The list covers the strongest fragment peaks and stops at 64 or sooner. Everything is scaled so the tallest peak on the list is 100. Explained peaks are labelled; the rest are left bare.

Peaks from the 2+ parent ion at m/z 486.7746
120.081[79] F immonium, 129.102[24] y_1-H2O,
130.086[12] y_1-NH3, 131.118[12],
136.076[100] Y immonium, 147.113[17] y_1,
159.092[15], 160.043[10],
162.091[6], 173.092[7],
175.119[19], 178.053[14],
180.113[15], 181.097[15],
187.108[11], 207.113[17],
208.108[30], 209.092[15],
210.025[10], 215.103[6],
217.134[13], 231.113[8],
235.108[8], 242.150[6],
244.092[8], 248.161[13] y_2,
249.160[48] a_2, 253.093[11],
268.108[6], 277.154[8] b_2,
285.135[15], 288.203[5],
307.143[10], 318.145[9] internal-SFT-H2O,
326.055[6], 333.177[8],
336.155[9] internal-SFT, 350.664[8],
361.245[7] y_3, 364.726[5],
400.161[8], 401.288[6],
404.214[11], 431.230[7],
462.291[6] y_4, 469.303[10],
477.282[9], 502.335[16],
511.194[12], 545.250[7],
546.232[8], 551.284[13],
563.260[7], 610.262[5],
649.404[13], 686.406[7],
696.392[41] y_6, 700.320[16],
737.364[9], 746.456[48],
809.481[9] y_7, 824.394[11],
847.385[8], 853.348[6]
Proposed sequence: YLSFTLTK
P(correct): 99%
Modifications: none; Chemical formula: C47H73N9O13; Calculated monoisotopic mass: 971.5328 Da; Intensity explained: 41%; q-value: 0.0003; Protein match: NACHT, LRR and PYD domains-containing protein 4 (NLRP4, Q96MN2); Position in protein: 698-705; Species: Homo sapiens
Probable co-eluting peptide: FSWFAGEK, 2+, precursor 486.24. Ions: b_2 235.108, y_3 333.177, y_4 404.214, y_5 551.284, y_6 737.364, y_7 824.394

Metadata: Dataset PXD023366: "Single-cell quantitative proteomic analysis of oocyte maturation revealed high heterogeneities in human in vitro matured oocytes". The sample comes from Homo sapiens. Recorded for this sample: material: oocyte (single cell); time: metaphase II; treatment: in vitro maturation. Digestion was done with trypsin. Fragmentation was carried out by HCD, with Q Exactive HF as the instrument.